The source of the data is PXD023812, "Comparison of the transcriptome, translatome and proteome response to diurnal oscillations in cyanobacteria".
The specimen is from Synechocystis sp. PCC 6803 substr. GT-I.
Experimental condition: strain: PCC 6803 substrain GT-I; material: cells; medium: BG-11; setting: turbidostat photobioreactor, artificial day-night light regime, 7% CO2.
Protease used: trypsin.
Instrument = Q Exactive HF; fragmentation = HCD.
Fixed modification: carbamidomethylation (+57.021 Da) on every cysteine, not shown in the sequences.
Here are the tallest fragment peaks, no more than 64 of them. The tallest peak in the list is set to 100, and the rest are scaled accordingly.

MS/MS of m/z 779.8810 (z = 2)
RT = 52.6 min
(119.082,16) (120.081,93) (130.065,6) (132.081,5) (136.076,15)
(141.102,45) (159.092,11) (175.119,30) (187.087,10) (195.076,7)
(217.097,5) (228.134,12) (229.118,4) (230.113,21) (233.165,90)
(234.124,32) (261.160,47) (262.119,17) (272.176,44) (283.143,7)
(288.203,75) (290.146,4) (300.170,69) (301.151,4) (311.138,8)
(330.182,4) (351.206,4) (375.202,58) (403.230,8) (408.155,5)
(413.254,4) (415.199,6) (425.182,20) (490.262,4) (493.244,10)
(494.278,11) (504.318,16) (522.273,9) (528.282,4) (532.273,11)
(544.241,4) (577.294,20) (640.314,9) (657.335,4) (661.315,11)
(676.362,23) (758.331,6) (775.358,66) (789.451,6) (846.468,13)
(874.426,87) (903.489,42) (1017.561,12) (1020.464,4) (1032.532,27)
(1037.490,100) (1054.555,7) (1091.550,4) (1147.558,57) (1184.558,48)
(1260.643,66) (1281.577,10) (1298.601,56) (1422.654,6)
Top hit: FLNFYVNEEDIR
Chance of being right: 0.99
Modified residues: none; Formula: C72H103N17O22; Theoretical neutral mass: 1557.7464 Da; Error: +0.7 ppm; Matched intensity: 61%; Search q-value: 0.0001; Organism: Synechocystis sp.; Precursor neutral mass: 1557.747 Da
Assignments: 175.119 -> y1, 288.203 -> y2, 403.230 -> y3, 532.273 -> y4, 661.315 -> y5, 775.358 -> y6, 874.426 -> y7, 1037.490 -> y8, 1184.558 -> y9, 1298.601 -> y10, 261.160 -> b2, 375.202 -> b3, 522.273 -> b4, 758.331 -> y6-NH3, 1020.464 -> y8-NH3, 1281.577 -> y10-NH3, 233.165 -> a2, 494.278 -> a4, 228.134 -> LN internal, 229.118 -> DI internal, 234.124 -> NF-CO internal, 262.119 -> NF internal, 283.143 -> FY-CO internal, 311.138 -> FY internal, 425.182 -> NFY internal, 120.081 -> imm. F, 136.076 -> imm. Y
Probable co-eluting peptide: IWLDEGGIVSTVDR, charge 2, m/z 780.41; its peaks: 290.146 -> y2, 300.170 -> b2, 413.254 -> b3, 490.262 -> y4, 528.282 -> b4, 577.294 -> y5, 676.362 -> y6, 789.451 -> y7, 846.468 -> y8, 903.489 -> y9, 1032.532 -> y10, 1147.558 -> y11, 1260.643 -> y12